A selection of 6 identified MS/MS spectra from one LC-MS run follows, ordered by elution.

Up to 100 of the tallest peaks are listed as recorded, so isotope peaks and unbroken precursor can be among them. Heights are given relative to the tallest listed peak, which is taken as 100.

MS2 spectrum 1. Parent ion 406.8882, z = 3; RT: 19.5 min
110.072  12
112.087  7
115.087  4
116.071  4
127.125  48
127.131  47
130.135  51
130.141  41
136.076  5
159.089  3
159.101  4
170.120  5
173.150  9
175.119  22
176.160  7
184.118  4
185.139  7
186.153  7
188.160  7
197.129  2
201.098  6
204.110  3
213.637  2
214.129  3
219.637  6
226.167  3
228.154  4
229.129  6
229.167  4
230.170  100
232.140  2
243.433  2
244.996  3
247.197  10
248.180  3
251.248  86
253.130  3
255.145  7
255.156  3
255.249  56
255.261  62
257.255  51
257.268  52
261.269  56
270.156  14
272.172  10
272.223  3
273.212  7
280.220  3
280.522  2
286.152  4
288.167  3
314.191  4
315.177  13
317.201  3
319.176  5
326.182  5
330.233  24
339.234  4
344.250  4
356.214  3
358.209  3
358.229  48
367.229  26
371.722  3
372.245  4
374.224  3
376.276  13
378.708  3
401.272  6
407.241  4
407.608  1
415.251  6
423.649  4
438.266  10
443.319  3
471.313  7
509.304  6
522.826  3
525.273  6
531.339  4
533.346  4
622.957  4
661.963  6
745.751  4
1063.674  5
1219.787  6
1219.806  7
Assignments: immonium H (110.072), reporter ion (127.125), reporter ion (127.131), reporter ion (130.135), reporter ion (130.141), b1²⁺ (184.118), b2²⁺ (219.637), intact tag (230.170), b3²⁺ (255.156), a1 (339.234), b1 (367.229), y1 (376.276), b2 (438.266), b3 (509.304), y2 (525.273)
Proposed peptides:
1. [+229.1629]-HAAANC[+45.9877]K[+229.1629] (fairly high, 90%)

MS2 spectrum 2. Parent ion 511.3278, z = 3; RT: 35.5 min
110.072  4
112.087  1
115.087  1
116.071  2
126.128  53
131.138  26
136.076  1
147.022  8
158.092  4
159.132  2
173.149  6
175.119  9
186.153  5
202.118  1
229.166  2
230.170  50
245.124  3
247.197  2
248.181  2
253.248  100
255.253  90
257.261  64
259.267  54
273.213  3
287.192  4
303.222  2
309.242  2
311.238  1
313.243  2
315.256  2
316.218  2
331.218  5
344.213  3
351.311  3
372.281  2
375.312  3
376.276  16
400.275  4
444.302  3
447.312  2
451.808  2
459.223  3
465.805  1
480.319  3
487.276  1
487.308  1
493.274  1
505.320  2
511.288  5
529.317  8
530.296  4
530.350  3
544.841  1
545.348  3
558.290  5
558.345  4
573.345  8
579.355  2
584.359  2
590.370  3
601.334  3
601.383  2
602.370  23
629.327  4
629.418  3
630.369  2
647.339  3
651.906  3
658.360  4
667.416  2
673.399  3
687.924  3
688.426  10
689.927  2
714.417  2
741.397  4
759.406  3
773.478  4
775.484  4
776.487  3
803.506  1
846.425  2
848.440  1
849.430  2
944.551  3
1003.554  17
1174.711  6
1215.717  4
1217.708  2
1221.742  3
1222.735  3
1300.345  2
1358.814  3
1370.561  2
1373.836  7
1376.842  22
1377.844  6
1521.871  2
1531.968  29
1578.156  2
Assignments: reporter ion (126.128), reporter ion (131.138), intact tag (230.170), a1 (303.222), b1 (331.218), y1 (376.276), b2 (444.302), b4²⁺ (465.805), y4²⁺ (480.319), y2-H2O (487.308), y2 (505.320), y5²⁺ (544.841), a3 (545.348), b3 (573.345), y3-H2O (584.359), y6²⁺ (601.383), y3 (602.370), precursor (1531.968)
Proposed peptides:
1. (tmt)-TLEK(tmt)PEK(tmt) (fairly high, 90%)
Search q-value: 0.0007 | Order not shown by the fragments: none

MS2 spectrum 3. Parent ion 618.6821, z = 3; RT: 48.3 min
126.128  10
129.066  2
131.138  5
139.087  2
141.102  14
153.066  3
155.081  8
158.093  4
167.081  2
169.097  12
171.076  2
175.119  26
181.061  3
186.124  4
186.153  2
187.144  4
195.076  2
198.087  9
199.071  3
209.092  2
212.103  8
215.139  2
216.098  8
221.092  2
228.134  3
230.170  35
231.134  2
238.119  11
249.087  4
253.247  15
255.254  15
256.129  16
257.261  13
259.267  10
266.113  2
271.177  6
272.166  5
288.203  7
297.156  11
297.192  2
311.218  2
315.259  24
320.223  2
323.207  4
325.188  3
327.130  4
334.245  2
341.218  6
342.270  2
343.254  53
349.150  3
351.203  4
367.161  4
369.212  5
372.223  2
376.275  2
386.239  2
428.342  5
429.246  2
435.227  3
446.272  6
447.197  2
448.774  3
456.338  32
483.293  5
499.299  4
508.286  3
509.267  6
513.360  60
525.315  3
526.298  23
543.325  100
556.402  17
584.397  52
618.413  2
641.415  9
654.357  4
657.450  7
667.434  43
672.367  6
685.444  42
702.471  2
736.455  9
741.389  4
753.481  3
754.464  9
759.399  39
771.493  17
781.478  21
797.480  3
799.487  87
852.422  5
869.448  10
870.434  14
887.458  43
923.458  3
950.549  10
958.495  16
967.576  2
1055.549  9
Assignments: reporter ion (126.128), int. GA (129.066), reporter ion (131.138), int. PA-CO (141.102), int. PG (155.081), y1-NH3 (158.093), int. PA (169.097), y1 (175.119), y3-H2O²⁺ (186.124), int. TI-CO (187.144), int. TN-H2O (198.087), int. NP (212.103), int. TI (215.139), int. TN (216.098), intact tag (230.170), int. PGT-H2O (238.119), int. PGT (256.129), y2-NH3 (271.177), y5²⁺ (272.166), y2 (288.203), int. PAQ (297.156), a1 (315.259), b1 (343.254), int. PGTI (369.212), y3-NH3 (372.223), a2 (428.342), y4-NH3 (429.246), y8-H2O²⁺ (435.227), y4 (446.272), b2 (456.338), b3 (513.360), y5-H2O (525.315), y5-NH3 (526.298), y5 (543.325), a4 (556.402), b4 (584.397), y6-H2O (654.357), a5 (657.450), b5-H2O (667.434), y6 (672.367), b5 (685.444), y7-H2O (741.389), y7 (759.399), a6 (771.493), b6-H2O (781.478), b6 (799.487), y8-H2O (869.448), y8-NH3 (870.434), y8 (887.458), b8-NH3 (950.549), y9 (958.495), b8 (967.576), y10 (1055.549)
Proposed peptides:
1. (tmt)-IIGATNPAQSEPGTIR (high, 99%)
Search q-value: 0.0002 | Order not shown by the fragments: G13-T14

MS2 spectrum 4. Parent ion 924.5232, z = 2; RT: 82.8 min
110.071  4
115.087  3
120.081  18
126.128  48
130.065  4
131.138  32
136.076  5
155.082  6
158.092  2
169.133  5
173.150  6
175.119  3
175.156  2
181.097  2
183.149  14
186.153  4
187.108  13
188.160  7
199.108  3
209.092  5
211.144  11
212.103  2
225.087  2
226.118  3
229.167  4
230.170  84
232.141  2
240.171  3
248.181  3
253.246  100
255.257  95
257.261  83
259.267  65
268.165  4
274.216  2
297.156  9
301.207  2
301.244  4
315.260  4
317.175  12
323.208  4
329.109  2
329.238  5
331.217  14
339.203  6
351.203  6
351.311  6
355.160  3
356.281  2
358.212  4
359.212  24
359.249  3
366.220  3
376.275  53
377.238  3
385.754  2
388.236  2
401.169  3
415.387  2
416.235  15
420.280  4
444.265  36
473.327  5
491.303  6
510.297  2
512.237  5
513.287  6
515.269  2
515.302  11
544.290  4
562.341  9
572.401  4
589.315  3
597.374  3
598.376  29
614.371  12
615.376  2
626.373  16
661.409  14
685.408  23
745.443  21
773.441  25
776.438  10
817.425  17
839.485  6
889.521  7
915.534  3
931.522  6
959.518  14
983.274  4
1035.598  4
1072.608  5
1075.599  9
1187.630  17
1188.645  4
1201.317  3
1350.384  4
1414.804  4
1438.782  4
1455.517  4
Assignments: immonium F (120.081), reporter ion (126.128), reporter ion (131.138), intact tag (230.170), int. GPL (268.165), a1 (331.217), int. PLF (358.212), b1 (359.212), y1-NH3 (359.249), y1 (376.275), a2 (388.236), int. DVAD (401.169), b2 (416.235), y2 (491.303), b3 (513.287), int. PLFW (544.290), y3 (562.341), a4 (598.376), b4 (626.373), y4 (661.409), a5 (745.443), b5 (773.441), y5 (776.438), y6 (889.521), a6 (931.522), b6 (959.518), b7 (1072.608), y7 (1075.599), b8 (1187.630), y10-H2O (1414.804)
Proposed peptides:
1. (tmt)-EGPLFWIDVADK(tmt) (high, 99%)
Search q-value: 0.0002 | Order not shown by the fragments: none

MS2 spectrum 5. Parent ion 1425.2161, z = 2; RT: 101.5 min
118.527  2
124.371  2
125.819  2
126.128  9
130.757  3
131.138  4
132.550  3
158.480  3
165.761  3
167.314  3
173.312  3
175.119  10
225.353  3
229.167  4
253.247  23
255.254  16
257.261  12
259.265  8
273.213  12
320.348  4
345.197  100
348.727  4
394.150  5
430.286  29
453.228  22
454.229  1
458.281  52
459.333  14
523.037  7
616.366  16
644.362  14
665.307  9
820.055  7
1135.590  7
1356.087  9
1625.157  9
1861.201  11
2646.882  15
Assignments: reporter ion (126.128), reporter ion (131.138), y1 (175.119), b1 (345.197), a2 (430.286), y3 (453.228), y3 M+1 (454.229), b2 (458.281), a3 (616.366), b3 (644.362), y5 (665.307)
Proposed peptides:
1. (tmt)-DIWPSSEEIADVVQSSVLPDMFR (fairly high, 90%)
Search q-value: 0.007 | Order not shown by the fragments: P4-L18, P19-D20, M21-F22

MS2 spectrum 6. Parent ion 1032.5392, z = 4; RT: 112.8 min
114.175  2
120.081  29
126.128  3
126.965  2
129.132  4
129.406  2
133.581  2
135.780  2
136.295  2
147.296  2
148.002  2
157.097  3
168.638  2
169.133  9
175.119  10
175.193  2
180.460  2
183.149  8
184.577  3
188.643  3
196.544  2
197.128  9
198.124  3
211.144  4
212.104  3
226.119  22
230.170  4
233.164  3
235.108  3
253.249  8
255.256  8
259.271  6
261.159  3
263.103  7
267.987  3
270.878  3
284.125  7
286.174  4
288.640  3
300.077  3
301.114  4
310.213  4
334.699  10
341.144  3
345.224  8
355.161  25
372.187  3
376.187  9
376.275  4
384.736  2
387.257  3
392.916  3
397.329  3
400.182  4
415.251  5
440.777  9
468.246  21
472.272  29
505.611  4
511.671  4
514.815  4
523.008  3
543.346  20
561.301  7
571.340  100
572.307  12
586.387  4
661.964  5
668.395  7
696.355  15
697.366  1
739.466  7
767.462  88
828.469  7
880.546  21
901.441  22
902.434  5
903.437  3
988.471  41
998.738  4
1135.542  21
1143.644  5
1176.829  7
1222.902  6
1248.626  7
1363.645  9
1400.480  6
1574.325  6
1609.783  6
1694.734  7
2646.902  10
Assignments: immonium F (120.081), reporter ion (126.128), reporter ion (129.132), int. GV (157.097), int. VP-CO (169.133), y1 (175.119), int. PI-CO (183.149), int. VP (197.128), int. PQ-CO (198.124), int. PI (211.144), int. PN (212.104), int. PQ (226.119), intact tag (230.170), int. IF-CO (233.164), int. FS (235.108), int. IF (261.159), int. FD (263.103), int. DAP (284.125), int. DAGG (301.114), int. PVI (310.213), int. PNE (341.144), y3 (345.224), int. PQE (355.161), int. IFD (376.187), a2 (387.257), b2 (415.251), int. IPQE (468.246), b3 (472.272), a4 (543.346), y5 (561.301), b4 (571.340), int. PVIFD (572.307), b5 (668.395), int. PQELLD (696.355), a6 (739.466), b6 (767.462), b7 (880.546), y8 (901.441), y9 (988.471), y10 (1135.542), y11 (1248.626), y12 (1363.645), y14 (1609.783)
Proposed peptides:
1. (tmt)-NAGVPVIFDAGGVDAPIPQELLDFVDIFSPNESELGR (fairly high, 90%)
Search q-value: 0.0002 | Order not shown by the fragments: N1-A2, F8-D23, F24-V25, P30-E32, S33-E34, L35-G36

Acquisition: The sample was prepared from Lathyrus oleraceus subsp. oleraceus. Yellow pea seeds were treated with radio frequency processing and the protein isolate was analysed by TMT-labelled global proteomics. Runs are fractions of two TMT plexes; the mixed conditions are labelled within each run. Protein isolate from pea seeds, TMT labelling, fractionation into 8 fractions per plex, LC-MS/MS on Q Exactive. Sample details: material: seed protein isolate. Cleavage enzyme: trypsin. The experiment used Q Exactive as its mass spectrometer.